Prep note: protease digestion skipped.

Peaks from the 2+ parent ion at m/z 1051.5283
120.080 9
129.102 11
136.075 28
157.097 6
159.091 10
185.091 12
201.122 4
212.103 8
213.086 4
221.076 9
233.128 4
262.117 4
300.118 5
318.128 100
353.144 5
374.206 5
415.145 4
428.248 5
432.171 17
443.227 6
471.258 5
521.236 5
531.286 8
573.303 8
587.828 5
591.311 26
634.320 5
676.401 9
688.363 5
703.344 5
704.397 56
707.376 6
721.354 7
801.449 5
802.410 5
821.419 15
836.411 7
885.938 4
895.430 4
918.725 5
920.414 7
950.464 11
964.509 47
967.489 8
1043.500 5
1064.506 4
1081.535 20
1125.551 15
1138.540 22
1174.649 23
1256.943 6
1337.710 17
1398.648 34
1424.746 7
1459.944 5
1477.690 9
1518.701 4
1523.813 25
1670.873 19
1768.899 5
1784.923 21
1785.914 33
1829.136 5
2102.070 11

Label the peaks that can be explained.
{"imm F": 120.08, "imm Y": 136.08, "int PS-CO": 157.10, "int PS": 185.09, "int NP": 212.10, "y2": 221.08, "int FN": 262.12, "y3-H2O": 300.12, "y3": 318.13, "int YIP": 374.21, "y4-NH3": 415.15, "b4": 428.25, "y4": 432.17, "int IPYP": 471.26, "b9++": 531.29, "b5-H2O": 573.30, "b10++": 587.83, "b5": 591.31, "int PYPLY": 634.32, "a6": 676.40, "b6": 704.40, "int PLYSVF": 707.38, "int PYPLYS": 721.35, "b7": 801.45, "b8": 964.51, "y10": 1138.54, "b10": 1174.65, "b11": 1337.71, "y12": 1398.65, "b12": 1424.75, "b13": 1523.81, "b14": 1670.87, "b15": 1784.92, "b15 M+1": 1785.91}

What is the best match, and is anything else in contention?
GIEKYIPYPLYSVFNPSD (confidence 99%)

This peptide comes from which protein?
Serine protease HGFAC (HGFAC, E1BCW0), residues 557 to 574.

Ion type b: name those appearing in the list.
b4, b5, b6, b7, b8, b9, b10, b11, b12, b13, b14 and b15.

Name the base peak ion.
m/z 318.128 is y3: the last 3 residues (PSD), charge 1+.